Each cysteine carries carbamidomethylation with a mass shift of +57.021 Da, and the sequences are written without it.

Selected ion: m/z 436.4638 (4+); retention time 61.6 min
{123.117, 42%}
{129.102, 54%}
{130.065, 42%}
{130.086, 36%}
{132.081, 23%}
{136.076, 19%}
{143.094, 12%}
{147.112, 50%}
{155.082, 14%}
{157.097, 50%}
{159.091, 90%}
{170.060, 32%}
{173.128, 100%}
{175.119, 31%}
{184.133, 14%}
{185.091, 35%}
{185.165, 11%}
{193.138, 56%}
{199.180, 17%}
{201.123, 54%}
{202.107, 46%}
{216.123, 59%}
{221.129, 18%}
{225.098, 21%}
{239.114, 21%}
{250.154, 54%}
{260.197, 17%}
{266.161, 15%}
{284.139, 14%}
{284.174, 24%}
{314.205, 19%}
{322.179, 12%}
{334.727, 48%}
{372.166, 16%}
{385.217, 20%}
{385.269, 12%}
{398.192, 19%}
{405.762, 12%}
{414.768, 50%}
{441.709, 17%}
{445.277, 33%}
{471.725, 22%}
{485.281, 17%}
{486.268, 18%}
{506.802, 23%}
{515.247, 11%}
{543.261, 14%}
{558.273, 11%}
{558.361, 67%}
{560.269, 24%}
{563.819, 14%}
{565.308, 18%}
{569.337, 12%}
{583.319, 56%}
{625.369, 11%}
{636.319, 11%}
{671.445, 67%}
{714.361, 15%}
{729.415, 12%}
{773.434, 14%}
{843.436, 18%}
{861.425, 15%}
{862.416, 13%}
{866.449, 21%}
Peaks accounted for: y1 +K = 147.112 | y2 +H = 284.174 | y3 +T = 385.217 | y4 +T = 486.268 | y5 +P = 583.319 | y6 +M = 714.361 | y7 +F = 861.425 | y9 2+ +SH = 543.261 | y11 2+ +SV = 636.319 | b2 +SP = 185.091 | b8 2+ = 441.709 | b9 2+ +F = 515.247 | y1-H2O = 129.102 | y1-NH3 = 130.086 | y2-H2O = 266.161 | y5-H2O = 565.308 | a2 = 157.097 | int(SHF) = 372.166 | imm(W) = 159.091
Ranked matches: {"SPWTSVSHFMPTTHK": "99%"}
Mods: none
Precursor error: +0.8 ppm
Matched intensity: 31%
Backbone bonds with an ion: 10 of 14
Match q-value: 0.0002
Precursor neutral mass: 1741.826 Da
Residues whose order the peaks leave open: S1-P2, W3-T4, S5-V6, S7-H8

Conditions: For digestion, trypsin was used. The peptide ions were fragmented by HCD; the mass spectrometer was Q Exactive HF-X.